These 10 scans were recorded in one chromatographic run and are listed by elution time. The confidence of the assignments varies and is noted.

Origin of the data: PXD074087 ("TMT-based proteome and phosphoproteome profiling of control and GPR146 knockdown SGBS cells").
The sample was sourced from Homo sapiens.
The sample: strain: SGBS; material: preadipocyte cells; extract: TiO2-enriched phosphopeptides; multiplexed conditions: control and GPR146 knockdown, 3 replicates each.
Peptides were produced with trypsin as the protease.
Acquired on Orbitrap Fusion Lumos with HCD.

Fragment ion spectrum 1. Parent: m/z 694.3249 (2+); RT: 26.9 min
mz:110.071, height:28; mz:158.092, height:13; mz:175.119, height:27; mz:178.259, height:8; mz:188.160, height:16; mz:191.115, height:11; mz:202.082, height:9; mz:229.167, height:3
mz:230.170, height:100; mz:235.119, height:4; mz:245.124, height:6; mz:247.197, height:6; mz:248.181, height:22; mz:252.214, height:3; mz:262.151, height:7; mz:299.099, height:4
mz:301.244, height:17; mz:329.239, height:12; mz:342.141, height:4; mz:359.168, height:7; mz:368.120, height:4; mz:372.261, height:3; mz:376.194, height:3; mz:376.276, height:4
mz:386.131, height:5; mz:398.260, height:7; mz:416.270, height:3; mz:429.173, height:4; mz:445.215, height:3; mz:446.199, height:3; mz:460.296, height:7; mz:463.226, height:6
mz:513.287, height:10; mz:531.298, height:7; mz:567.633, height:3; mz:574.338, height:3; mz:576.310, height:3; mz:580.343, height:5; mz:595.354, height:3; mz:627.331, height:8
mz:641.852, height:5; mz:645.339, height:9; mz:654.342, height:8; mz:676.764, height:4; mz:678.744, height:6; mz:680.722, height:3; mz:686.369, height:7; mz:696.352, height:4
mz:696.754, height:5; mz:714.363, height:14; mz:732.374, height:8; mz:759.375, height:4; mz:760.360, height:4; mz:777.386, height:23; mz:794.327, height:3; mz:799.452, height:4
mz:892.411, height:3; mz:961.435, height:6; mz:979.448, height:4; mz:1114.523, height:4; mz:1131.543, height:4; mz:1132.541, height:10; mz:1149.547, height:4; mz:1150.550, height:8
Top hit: [TMT6plex]-VS[Phospho]DNSLSNSR
Probability correct: 95%
Elemental formula: C49[13C]4H92N16[15N]O24P
Stretches of unproven order: N4-S5
What each peak is:
* 158.092 = y1-NH3
* 175.119 = y1
* 230.170 = tag ion
* 245.124 = y2-NH3
* 262.151 = y2
* 301.244 = a1
* 329.239 = b1
* 359.168 = y3-NH3
* 376.194 = y3
* 398.260 = b2-H3PO4
* 445.215 = y4-H2O
* 446.199 = y4-NH3
* 463.226 = y4
* 513.287 = b3-H3PO4
* 576.310 = y5
* 627.331 = b4-H3PO4
* 645.339 = precursor-H3PO4++
* 714.363 = b5-H3PO4
* 759.375 = y7-H2O
* 760.360 = y7-NH3
* 777.386 = y7
* 794.327 = b5-H2O
* 892.411 = y8
* 961.435 = y9-H3PO4

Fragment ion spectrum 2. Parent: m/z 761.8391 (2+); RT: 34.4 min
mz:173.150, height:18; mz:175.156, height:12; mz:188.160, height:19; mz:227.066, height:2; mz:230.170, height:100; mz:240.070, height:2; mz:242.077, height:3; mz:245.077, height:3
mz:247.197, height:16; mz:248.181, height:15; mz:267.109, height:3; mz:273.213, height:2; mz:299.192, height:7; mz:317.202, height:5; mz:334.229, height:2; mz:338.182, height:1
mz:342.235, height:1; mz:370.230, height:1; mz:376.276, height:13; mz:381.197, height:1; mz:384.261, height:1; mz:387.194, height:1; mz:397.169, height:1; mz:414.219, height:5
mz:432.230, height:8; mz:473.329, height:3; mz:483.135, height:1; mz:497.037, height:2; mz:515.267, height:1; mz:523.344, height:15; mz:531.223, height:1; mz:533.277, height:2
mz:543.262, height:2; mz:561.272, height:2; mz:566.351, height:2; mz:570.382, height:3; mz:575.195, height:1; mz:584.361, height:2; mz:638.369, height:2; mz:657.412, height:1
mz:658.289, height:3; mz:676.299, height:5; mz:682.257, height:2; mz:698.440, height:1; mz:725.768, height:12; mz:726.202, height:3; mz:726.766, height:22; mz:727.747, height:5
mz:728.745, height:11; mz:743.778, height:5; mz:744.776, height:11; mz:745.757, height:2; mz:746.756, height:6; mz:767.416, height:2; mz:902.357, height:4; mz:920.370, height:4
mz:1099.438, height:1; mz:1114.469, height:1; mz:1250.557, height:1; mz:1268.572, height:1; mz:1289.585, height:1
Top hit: [TMT6plex]-S[Phospho]DEDEDFK[TMT6plex]
Probability correct: 90%
Elemental formula: C56[13C]8H98N11[15N]2O27P
Stretches of unproven order: D2-D4
What each peak is:
* 230.170 = tag ion
* 376.276 = y1
* 397.169 = b1
* 414.219 = b2-H3PO4
* 523.344 = y2
* 543.262 = b3-H3PO4
* 638.369 = y3
* 658.289 = b4-H3PO4
* 767.416 = y4
* 902.357 = b6-H3PO4

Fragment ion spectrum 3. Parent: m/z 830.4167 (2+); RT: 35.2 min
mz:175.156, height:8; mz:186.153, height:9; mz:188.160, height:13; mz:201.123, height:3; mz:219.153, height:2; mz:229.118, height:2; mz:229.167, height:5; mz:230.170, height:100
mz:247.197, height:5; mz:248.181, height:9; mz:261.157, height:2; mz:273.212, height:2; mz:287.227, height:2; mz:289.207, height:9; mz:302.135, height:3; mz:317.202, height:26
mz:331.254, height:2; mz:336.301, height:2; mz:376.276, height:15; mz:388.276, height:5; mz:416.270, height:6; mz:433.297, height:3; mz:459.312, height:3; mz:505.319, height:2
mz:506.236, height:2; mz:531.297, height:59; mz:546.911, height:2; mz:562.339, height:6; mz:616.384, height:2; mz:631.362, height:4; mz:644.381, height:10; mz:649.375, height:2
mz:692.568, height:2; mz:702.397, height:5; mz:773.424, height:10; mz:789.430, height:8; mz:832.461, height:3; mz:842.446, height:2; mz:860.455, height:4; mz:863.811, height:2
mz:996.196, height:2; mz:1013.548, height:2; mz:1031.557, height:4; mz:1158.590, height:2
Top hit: [TMT6plex]-SVDLESAS[Phospho]GEK[TMT6plex]
Probability correct: 85%
Alternative assignments: [TMT6plex]-SVDLES[Phospho]ASGEK[TMT6plex] [15%]
Positional isomers that this scan does not fully resolve.
Elemental formula: C61[13C]8H117N14[15N]2O28P
Stretches of unproven order: A7-S8
What each peak is for the leading candidate:
* 201.123 = internal DL-CO
* 229.118 = internal DL
* 230.170 = tag ion
* 289.207 = a1
* 317.202 = b1
* 376.276 = y1
* 388.276 = a2
* 416.270 = b2
* 505.319 = y2
* 531.297 = b3
* 562.339 = y3
* 616.384 = a4
* 631.362 = y4-H3PO4
* 644.381 = b4
* 702.397 = y5-H3PO4
* 773.424 = b5
* 789.430 = y6-H3PO4
* 832.461 = a6
* 842.446 = b6-H2O
* 860.455 = b6
* 1031.557 = y8-H3PO4

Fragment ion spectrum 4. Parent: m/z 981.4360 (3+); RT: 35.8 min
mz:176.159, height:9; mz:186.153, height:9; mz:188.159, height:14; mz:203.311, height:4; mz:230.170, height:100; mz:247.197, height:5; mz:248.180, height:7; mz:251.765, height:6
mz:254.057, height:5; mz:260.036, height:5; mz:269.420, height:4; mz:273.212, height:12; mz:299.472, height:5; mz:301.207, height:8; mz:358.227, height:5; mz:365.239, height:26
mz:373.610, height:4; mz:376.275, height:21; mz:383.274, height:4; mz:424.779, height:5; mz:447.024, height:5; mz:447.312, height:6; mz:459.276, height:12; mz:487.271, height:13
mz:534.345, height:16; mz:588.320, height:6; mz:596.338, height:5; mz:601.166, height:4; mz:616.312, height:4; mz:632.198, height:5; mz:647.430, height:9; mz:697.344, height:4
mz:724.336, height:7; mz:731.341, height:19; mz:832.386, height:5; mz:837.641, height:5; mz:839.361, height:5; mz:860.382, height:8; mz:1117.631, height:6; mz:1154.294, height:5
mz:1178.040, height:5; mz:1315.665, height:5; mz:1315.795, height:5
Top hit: [TMT6plex]-AGEEDEGEEDSDSDY[Phospho]EISAK[TMT6plex]AR picked at isotope +2
Probability correct: 25%
Alternative assignments: [TMT6plex]-AGEEDEGEEDSDSDYEIS[Phospho]AK[TMT6plex]AR picked at isotope +2 [20%]; [TMT6plex]-AGEEDEGEEDSDS[Phospho]DYEISAK[TMT6plex]AR picked at isotope +2 [10%]; [TMT6plex]-AGEEDEGEEDS[Phospho]DSDYEISAK[TMT6plex]AR picked at isotope +2 [10%]
Positional isomers that this scan does not fully resolve.
What each peak is for the leading candidate:
* 230.170 = tag ion
* 273.212 = a1
* 301.207 = b1
* 358.227 = b2
* 459.276 = a3
* 487.271 = b3
* 588.320 = a4
* 616.312 = b4
* 731.341 = b5
* 832.386 = a6
* 860.382 = b6

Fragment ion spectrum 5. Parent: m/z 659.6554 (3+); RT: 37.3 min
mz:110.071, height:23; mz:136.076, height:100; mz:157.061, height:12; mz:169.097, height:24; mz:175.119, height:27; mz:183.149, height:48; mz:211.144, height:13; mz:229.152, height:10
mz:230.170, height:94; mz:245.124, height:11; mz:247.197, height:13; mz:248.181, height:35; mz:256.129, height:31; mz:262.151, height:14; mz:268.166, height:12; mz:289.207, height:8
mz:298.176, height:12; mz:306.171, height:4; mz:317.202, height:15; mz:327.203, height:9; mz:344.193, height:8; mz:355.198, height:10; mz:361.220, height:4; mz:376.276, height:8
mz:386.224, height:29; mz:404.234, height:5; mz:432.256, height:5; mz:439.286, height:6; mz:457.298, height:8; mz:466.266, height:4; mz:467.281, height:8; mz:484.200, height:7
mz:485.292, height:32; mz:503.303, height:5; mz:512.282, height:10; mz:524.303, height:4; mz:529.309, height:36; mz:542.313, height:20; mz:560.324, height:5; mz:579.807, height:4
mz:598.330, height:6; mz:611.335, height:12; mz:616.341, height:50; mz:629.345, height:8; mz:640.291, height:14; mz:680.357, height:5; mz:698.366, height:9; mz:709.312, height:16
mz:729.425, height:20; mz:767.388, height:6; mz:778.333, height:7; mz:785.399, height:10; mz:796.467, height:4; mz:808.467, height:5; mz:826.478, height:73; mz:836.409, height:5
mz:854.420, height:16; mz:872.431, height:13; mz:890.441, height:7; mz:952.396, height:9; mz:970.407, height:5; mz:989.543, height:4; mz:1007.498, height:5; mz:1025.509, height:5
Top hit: [TMT6plex]-SS[Phospho]VGSSSSYPISPAVSR
Probability correct: 85%
Alternative assignments: [TMT6plex]-SSVGS[Phospho]SSSYPISPAVSR [10%]
Positional isomers that this scan does not fully resolve.
Elemental formula: C78[13C]4H135N21[15N]O32P
Stretches of unproven order: V3-G4
What each peak is for the leading candidate:
* 136.076 = Imm-Y
* 169.097 = internal PA
* 175.119 = y1
* 183.149 = internal PI-CO
* 211.144 = internal PI
* 230.170 = tag ion
* 245.124 = y2-NH3
* 256.129 = internal SPA
* 262.151 = y2
* 268.166 = internal PAV
* 289.207 = a1
* 298.176 = internal PIS
* 317.202 = b1
* 344.193 = y3-NH3
* 355.198 = internal SPAV
* 361.220 = y3
* 386.224 = b2-H3PO4
* 432.256 = y4
* 466.266 = internal PISPA
* 484.200 = b2
* 485.292 = b3-H3PO4
* 512.282 = y5-NH3
* 529.309 = y5
* 542.313 = b4-H3PO4
* 598.330 = y6-H2O
* 616.341 = y6
* 629.345 = b5-H3PO4
* 640.291 = b4
* 709.312 = b5-H2O
* 729.425 = y7
* 808.467 = y8-H2O
* 826.478 = y8
* 890.441 = b8-H3PO4
* 970.407 = b8-H2O
* 989.543 = y9

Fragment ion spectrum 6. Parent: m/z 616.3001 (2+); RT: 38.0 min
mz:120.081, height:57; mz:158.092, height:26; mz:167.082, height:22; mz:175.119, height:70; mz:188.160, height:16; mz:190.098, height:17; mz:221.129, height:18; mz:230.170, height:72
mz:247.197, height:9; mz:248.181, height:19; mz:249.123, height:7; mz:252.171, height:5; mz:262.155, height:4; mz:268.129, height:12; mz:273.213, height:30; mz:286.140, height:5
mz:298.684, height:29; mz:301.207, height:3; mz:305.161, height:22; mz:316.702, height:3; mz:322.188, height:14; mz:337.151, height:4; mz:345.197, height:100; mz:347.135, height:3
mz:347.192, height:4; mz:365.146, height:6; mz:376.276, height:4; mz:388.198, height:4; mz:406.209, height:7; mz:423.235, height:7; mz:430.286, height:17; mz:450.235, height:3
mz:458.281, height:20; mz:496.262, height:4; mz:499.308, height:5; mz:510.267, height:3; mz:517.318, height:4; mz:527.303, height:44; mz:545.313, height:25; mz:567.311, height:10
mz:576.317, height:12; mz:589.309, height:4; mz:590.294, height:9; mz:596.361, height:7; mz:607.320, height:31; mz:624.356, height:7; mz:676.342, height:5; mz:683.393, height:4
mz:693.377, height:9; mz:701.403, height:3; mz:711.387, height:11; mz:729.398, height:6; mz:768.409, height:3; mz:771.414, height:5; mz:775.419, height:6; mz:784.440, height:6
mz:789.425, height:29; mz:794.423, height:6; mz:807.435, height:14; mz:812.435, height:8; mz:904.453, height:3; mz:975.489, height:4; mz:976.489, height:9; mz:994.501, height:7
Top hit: [TMT6plex]-DIS[Phospho]PSTFR
Probability correct: 99%
Elemental formula: C48[13C]4H84N12[15N]O19P
Stretches of unproven order: none
What each peak is:
* 120.081 = Imm-F
* 158.092 = y1-NH3
* 175.119 = y1
* 221.129 = internal TF-CO
* 230.170 = tag ion
* 249.123 = internal TF
* 268.129 = internal PST-H2O
* 286.140 = internal PST
* 305.161 = y2-NH3
* 322.188 = y2
* 345.197 = b1
* 406.209 = y3-NH3
* 423.235 = y3
* 430.286 = a2
* 458.281 = b2
* 510.267 = y4
* 527.303 = b3-H3PO4
* 567.311 = precursor-H3PO4++
* 589.309 = y5-H2O
* 590.294 = y5-NH3
* 607.320 = y5
* 624.356 = b4-H3PO4
* 676.342 = y6-H3PO4
* 711.387 = b5-H3PO4
* 789.425 = y7-H3PO4
* 812.435 = b6-H3PO4

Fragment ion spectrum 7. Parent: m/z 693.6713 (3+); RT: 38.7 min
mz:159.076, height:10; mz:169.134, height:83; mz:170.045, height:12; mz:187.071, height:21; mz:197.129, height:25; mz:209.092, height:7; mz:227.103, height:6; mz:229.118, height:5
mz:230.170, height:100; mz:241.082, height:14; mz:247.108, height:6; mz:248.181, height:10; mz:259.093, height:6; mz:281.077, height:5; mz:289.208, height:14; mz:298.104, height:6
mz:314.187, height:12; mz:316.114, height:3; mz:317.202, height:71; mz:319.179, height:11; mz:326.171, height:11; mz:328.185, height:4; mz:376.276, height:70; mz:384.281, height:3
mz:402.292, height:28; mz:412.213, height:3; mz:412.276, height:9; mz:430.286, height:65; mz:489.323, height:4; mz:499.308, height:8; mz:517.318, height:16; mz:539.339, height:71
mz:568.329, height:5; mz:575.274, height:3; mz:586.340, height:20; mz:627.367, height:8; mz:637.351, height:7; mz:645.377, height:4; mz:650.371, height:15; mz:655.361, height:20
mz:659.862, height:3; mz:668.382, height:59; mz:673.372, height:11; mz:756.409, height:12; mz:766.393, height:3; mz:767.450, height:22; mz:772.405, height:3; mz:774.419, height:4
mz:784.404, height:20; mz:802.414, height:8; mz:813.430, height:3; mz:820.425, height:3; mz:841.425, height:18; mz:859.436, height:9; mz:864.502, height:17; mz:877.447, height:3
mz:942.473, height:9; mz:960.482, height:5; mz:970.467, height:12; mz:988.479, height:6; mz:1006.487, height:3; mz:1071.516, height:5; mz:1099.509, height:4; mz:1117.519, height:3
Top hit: [TMT6plex]-SLSS[Phospho]SEGEEPVEYK[TMT6plex]
Probability correct: 65%
Alternative assignments: [TMT6plex]-SLSSS[Phospho]EGEEPVEYK[TMT6plex] [35%]
Positional isomers that this scan does not fully resolve.
What each peak is for the leading candidate:
* 159.076 = internal EG-CO
* 169.134 = internal PV-CO
* 187.071 = internal EG
* 197.129 = internal PV
* 209.092 = internal EP-H2O
* 227.103 = internal EP
* 229.118 = internal VE
* 230.170 = tag ion
* 241.082 = internal EE-H2O
* 259.093 = internal EE
* 289.208 = a1
* 298.104 = internal EGE-H2O
* 316.114 = internal EGE
* 317.202 = b1
* 326.171 = internal EPV
* 376.276 = y1
* 402.292 = a2
* 412.276 = b2-H2O
* 430.286 = b2
* 489.323 = a3
* 499.308 = b3-H2O
* 517.318 = b3
* 539.339 = y2
* 586.340 = b4-H3PO4
* 650.371 = y3-H2O
* 668.382 = y3
* 673.372 = b5-H3PO4
* 767.450 = y4
* 802.414 = b6-H3PO4
* 859.436 = b7-H3PO4
* 864.502 = y5
* 988.479 = b8-H3PO4
* 1117.519 = b9-H3PO4

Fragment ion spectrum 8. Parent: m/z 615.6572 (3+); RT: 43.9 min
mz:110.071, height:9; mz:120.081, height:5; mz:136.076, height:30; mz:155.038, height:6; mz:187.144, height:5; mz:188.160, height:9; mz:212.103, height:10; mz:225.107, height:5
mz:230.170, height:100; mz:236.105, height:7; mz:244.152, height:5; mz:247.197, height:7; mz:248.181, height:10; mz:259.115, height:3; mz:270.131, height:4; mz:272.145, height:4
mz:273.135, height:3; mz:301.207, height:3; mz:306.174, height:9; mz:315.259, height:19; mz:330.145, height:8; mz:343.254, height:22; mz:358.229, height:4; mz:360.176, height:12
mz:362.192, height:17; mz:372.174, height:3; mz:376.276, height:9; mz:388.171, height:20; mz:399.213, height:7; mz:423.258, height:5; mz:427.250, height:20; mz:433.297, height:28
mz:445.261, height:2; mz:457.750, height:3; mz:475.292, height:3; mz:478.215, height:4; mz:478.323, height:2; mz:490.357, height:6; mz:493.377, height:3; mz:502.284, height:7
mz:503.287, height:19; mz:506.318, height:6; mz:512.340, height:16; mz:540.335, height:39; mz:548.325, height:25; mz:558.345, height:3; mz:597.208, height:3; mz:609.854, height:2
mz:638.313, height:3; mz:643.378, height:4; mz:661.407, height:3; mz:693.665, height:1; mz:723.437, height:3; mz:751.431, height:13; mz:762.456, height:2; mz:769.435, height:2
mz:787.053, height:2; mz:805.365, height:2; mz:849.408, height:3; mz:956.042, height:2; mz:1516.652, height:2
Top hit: [TMT6plex]-AGSLPNYAT[Phospho]IN[Deamidated]GK[TMT6plex]
Probability correct: 65%
What each peak is:
* 136.076 = Imm-Y
* 230.170 = tag ion
* 301.207 = b1
* 358.229 = b2
* 376.276 = y1
* 427.250 = b3-H2O
* 433.297 = y2
* 445.261 = b3
* 540.335 = b4-H2O
* 548.325 = y3
* 558.345 = b4
* 661.407 = y4
* 751.431 = b6-H2O
* 769.435 = b6

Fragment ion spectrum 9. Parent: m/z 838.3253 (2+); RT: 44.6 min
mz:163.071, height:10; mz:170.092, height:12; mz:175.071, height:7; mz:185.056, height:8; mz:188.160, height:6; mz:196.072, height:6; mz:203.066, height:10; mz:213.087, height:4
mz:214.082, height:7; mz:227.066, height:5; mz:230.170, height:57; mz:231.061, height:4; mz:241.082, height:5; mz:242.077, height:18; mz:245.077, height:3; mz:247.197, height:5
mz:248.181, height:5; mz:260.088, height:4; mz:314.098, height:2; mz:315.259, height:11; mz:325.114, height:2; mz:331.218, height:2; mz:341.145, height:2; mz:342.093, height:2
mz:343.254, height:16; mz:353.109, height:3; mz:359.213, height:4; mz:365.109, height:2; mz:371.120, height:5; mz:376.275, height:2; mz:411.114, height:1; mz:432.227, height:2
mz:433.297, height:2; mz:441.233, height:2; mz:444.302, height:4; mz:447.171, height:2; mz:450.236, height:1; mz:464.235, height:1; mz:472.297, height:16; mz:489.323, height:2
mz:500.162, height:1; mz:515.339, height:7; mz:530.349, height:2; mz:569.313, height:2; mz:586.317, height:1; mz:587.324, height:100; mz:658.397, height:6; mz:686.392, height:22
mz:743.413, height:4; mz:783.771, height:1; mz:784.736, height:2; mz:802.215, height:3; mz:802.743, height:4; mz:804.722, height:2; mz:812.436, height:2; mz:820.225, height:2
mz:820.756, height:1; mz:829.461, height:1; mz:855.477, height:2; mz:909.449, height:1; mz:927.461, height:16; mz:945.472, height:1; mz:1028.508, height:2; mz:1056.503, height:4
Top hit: [TMT6plex]-IEDVGS[Phospho]DEEDDSG
Probability correct: 98%
Elemental formula: C60[13C]4H100N14[15N]O35P
Stretches of unproven order: S6-D11, S12-G13
What each peak is:
* 163.071 = y2
* 175.071 = internal DS-CO
* 185.056 = internal DS-H2O
* 203.066 = internal DS
* 227.066 = internal ED-H2O
* 230.170 = tag ion
* 231.061 = internal DD
* 245.077 = internal ED
* 260.088 = y3-H2O
* 315.259 = a1
* 343.254 = b1
* 444.302 = a2
* 472.297 = b2
* 569.313 = b3-H2O
* 587.324 = b3
* 658.397 = a4
* 686.392 = b4
* 743.413 = b5
* 812.436 = b6-H3PO4
* 927.461 = b7-H3PO4
* 1056.503 = b8-H3PO4

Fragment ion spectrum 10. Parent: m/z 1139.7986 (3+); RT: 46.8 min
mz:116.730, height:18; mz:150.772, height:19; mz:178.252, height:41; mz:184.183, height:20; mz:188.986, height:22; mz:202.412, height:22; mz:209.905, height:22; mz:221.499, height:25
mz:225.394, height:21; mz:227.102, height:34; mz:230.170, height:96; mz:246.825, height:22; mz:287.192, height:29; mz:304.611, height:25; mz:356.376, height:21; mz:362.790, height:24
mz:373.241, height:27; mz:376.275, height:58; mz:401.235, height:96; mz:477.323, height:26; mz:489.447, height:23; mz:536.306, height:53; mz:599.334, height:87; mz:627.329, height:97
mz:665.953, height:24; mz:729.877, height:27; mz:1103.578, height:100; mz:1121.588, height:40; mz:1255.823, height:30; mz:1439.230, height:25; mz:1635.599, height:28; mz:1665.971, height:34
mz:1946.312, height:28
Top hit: [TMT6plex]-GNPEPPVS[Phospho]GEM[Oxidation]DDNSLS[Phospho]PEAC[Carbamidomethyl]YEC[Carbamidomethyl]K[TMT6plex] picked at isotope +1
Probability correct: 20%
Alternative assignments: [TMT6plex]-GNPEPPVSGEM[Oxidation]DDNSLS[Phospho]PEAC[Carbamidomethyl]Y[Phospho]EC[Carbamidomethyl]K[TMT6plex] picked at isotope +1 [15%]; [TMT6plex]-GNPEPPVS[Phospho]GEM[Oxidation]DDNSLSPEAC[Carbamidomethyl]Y[Phospho]EC[Carbamidomethyl]K[TMT6plex] picked at isotope +1 [10%]; [TMT6plex]-GNPEPPVS[Phospho]GEM[Oxidation]DDNS[Phospho]LSPEAC[Carbamidomethyl]YEC[Carbamidomethyl]K[TMT6plex] picked at isotope +1 [5%]
Positional isomers that this scan does not fully resolve.
What each peak is for the leading candidate:
* 230.170 = tag ion
* 287.192 = b1
* 373.241 = a2
* 376.275 = y1
* 401.235 = b2
* 536.306 = y2
* 599.334 = a4
* 627.329 = b4